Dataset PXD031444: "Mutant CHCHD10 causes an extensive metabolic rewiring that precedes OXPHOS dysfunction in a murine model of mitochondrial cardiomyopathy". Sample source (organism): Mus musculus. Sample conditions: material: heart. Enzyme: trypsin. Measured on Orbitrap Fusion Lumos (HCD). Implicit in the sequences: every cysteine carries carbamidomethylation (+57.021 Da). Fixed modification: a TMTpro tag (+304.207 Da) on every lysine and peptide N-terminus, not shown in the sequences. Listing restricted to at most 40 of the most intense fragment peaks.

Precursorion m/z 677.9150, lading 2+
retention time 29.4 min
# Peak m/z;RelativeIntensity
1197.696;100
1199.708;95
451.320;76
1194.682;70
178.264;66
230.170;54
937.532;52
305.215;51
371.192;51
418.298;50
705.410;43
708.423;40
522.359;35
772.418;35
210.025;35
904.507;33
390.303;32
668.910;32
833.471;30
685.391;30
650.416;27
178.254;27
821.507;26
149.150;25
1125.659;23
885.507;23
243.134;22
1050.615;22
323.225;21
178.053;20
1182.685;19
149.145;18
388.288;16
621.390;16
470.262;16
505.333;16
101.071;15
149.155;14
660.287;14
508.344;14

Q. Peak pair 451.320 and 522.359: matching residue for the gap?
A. The difference is 71.039, which corresponds to alanine (A), residue mass 71.037.

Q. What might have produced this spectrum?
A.
1) LSAEQAK (high, 99%)

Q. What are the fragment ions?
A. y1 at 451.320, y2 at 522.359, y3 at 650.416, y6 at 937.532, b1 at 418.298, b2 at 505.333, b4 at 705.410, b5 at 833.471, b6 at 904.507, a1 at 390.303, parent-H2O++ at 668.910, imm. Q at 101.071, intact tag at 305.215